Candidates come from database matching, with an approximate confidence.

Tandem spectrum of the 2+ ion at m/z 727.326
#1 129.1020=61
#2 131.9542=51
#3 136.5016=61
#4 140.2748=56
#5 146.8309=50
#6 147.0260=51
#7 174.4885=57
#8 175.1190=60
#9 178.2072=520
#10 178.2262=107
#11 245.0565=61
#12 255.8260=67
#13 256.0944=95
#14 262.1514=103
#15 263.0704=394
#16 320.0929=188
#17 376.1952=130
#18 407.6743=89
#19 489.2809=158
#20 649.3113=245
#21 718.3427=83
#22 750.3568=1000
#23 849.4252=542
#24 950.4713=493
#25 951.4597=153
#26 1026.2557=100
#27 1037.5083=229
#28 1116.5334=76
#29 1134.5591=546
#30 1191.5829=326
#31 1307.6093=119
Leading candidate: M(+15.99)DGPSTVTC(+57.02)INSR
Certainty: secure
Modified residues: oxidation on M1 and carbamidomethylation on C9
Formula: C56H96N18O23S2
Explained intensity: 73%
Cleavages seen: 11 of 12
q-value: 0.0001
Precursor neutral mass: 1452.637 Da
Residues the ladder does not order: M1-D2
Labelled peaks:
| m/z | ion |
|---|---|
| 175.1190 | y1 |
| 245.0565 | b2-18 |
| 256.0944 | b3-64 |
| 262.1514 | y2 |
| 263.0704 | b2 |
| 320.0929 | b3 |
| 376.1952 | y3 |
| 489.2809 | y4 |
| 649.3113 | y5 |
| 750.3568 | y6 |
| 849.4252 | y7 |
| 950.4713 | y8 |
| 1037.5083 | y9 |
| 1134.5591 | y10 |
| 1191.5829 | y11 |

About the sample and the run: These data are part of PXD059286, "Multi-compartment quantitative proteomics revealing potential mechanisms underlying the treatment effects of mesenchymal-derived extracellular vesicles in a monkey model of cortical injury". Sample origin: Macaca mulatta. Sample conditions: material: depleted plasma; health: cortical injury of primary motor cortex; time: 14 days after injury (before second infusion). Proteins were cut into peptides with trypsin. The instrument was Orbitrap Fusion Lumos, and the fragmentation method was HCD.